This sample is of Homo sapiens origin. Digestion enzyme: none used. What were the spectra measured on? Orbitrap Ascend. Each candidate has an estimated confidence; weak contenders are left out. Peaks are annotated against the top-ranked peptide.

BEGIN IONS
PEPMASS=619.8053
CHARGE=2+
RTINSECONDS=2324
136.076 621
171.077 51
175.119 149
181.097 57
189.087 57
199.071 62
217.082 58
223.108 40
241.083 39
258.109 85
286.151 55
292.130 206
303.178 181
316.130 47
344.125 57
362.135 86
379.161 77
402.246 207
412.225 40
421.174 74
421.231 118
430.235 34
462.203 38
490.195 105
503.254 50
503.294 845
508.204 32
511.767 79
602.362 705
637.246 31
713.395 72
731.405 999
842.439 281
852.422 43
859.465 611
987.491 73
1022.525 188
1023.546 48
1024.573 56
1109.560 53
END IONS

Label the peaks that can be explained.
175.119 y1
303.178 y2
402.246 y3
503.294 y4
602.362 y5
731.405 y6
859.465 y7
430.235 y7²⁺
1022.525 y8
511.767 y8²⁺
1109.560 y9
217.082 b2
508.204 b4
637.246 b5
286.151 y2-NH3
713.395 y6-H2O
842.439 y7-NH3
421.231 y7-H2O²⁺
503.254 y8-NH3²⁺
199.071 b2-H2O
362.135 b3-H2O
490.195 b4-H2O
189.087 a2
258.109 internal QE
292.130 internal YQ
379.161 internal SYQ
421.174 internal YQE
136.076 imm(Y)

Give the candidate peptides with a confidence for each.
{"ESYQEVTVQR": 0.99}

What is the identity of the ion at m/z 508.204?
Assignment for m/z 508.204: b4, i.e. the first 4 residues (ESYQ), charge 1+.

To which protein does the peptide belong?
Protein zer-1 homolog (ZER1, Q7Z7L7), residues 447 to 456.

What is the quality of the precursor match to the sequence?
Taking 619.8042 as the calculated m/z, the error equals +1.7 ppm.